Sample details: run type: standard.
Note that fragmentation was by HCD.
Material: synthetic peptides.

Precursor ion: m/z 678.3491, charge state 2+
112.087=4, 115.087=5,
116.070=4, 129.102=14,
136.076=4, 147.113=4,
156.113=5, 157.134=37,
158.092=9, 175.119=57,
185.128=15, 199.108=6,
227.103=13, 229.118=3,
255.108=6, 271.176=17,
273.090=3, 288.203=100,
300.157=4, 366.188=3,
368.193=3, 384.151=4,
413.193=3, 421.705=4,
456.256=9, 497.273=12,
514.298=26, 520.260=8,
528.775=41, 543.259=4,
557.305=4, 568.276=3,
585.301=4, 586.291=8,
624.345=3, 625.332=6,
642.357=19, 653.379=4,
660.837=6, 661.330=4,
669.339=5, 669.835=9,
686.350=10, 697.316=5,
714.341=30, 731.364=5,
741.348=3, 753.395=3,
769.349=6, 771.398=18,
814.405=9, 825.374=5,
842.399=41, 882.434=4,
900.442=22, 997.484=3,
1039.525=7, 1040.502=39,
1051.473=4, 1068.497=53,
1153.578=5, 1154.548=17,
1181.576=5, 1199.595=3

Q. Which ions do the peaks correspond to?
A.
y1+	175.119
y2+	288.203
y4+	514.298
y5+	642.357
y6+	771.398
y7+	900.442
y8++	528.775
y9++	586.291
b2+	185.128
b3+	300.157
b4+	456.256
b5+	585.301
b6+	714.341
b7+	842.399
b7++	421.705
b9+	1068.497
b10+	1181.576
y1-NH3+	158.092
y2-NH3+	271.176
y4-NH3+	497.273
y5-H2O+	624.345
y5-NH3+	625.332
y6-H2O+	753.395
y7-H2O+	882.434
y8-NH3+	1039.525
y8-NH3++	520.260
y9-NH3+	1154.548
b5-NH3+	568.276
b6-NH3+	697.316
b7-NH3+	825.374
b7-NH3++	413.193
b9-NH3+	1051.473
a2+	157.134
a5+	557.305
a6+	686.350
a7+	814.405
a9+	1040.502
a10+	1153.578
p-H2O++	669.339
p-NH3++	669.835
int(PE-CO)	199.108
int(PE)	227.103
int(LD)	229.118
R-NH3 immonium	112.087

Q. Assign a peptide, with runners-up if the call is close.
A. ALDREEQPEIR 99%